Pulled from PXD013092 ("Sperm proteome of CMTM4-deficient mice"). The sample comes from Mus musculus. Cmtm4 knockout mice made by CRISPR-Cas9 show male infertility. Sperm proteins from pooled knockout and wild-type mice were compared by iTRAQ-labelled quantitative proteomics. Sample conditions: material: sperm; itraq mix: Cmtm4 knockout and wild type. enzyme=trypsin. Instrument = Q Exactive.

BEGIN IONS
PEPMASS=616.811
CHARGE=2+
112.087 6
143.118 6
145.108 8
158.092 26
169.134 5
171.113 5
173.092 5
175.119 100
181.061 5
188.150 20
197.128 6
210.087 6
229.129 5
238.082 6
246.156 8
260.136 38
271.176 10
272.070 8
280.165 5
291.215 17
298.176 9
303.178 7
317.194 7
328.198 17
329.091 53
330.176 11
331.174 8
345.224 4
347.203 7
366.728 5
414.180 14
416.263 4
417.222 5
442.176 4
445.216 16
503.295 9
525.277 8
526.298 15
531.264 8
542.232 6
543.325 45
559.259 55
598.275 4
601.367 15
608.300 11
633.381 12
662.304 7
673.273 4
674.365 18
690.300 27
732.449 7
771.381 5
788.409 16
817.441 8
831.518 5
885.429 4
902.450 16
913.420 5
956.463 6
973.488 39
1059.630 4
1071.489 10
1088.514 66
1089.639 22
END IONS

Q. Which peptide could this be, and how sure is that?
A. [iTRAQ4plex]-DANNMPVTAR, probability 99%

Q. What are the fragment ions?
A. 175.119 [y1]; 559.259 [b4]; 543.325 [y5]; 973.488 [y9]; 260.136 [b1]; 690.300 [b5]; 158.092 [y1-NH3]; 674.365 [y6]; 788.409 [y7]; 902.450 [y8]; 445.216 [b3]; 526.298 [y5-NH3]; 330.176 [y3-NH3]; 608.300 [parent-NH3 2+]; 298.176 [internal PVT]; 145.108 [intact tag]; 531.264 [a4]; 246.156 [y2]; 331.174 [b2]; 662.304 [a5]; 347.203 [y3]; 303.178 [a2]; 197.128 [internal PV]; 542.232 [b4-NH3]; 112.087 [R-NH3 immonium]; 956.463 [y9-NH3]; 169.134 [internal PV-CO]; 173.092 [internal TA]; 229.129 [y2-NH3]; 280.165 [internal PVT-H2O]; 771.381 [y7-NH3]; 417.222 [a3]; 673.273 [b5-NH3]; 885.429 [y8-NH3]

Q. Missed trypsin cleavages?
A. None were missed.